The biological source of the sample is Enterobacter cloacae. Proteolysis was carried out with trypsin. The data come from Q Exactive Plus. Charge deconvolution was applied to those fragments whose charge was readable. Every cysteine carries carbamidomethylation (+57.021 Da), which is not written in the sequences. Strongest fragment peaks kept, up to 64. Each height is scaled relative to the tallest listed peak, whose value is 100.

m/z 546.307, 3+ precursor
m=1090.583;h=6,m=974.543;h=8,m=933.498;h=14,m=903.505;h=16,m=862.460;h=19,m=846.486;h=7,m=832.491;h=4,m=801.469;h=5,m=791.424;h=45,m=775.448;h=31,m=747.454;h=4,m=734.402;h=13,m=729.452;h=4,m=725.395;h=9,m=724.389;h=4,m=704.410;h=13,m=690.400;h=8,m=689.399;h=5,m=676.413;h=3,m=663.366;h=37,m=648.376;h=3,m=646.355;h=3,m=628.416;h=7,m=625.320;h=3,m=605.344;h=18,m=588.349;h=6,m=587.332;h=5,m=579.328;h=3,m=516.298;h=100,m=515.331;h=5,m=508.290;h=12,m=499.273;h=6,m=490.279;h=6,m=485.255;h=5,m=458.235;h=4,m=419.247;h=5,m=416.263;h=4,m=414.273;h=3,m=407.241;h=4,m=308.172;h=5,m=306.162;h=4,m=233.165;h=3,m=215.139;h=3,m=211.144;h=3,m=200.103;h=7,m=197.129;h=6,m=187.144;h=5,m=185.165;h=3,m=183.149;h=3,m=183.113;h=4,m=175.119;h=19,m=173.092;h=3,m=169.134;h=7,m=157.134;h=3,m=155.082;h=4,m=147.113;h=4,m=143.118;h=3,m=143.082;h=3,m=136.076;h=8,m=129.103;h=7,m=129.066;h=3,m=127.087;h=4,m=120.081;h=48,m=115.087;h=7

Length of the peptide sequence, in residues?
16 residues long.

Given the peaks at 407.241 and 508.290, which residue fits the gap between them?
The observed gap, 101.049, agrees with the residue mass of threonine (T), 101.048.

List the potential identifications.
LGHVTPVAAGAFPLMR - 99%

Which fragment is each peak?
internal AA-CO (115.087), Imm-F (120.081), internal AG (129.066), internal AA (143.082), a2+ (143.118), internal PV-CO (169.134), y1+ (175.119), internal PL-CO (183.149), internal PV (197.129), internal AAG (200.103), internal PL (211.144), y2+ (306.162), b3+ (308.172), b4+ (407.241), y3+ (419.247), b5-H2O+ (490.279), y4-NH3+ (499.273), b5+ (508.290), y4+ (516.298), b6-H2O+ (587.332), b6+ (605.344), y5+ (663.366), a7+ (676.413), b7+ (704.410), y14-NH3++ (725.395), y6+ (734.402), a8+ (747.454), b8+ (775.448), y7+ (791.424), b9+ (846.486), y8+ (862.460), b10+ (903.505), y9+ (933.498), b11+ (974.543)

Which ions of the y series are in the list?
y1, y2, y3, y4, y5, y6, y7, y8 and y9.

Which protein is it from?
2-octaprenyl-3-methyl-6-methoxy-1,4-benzoquinol hydroxylase (ubiF, A0A7H8UMT8), residues 257 to 272.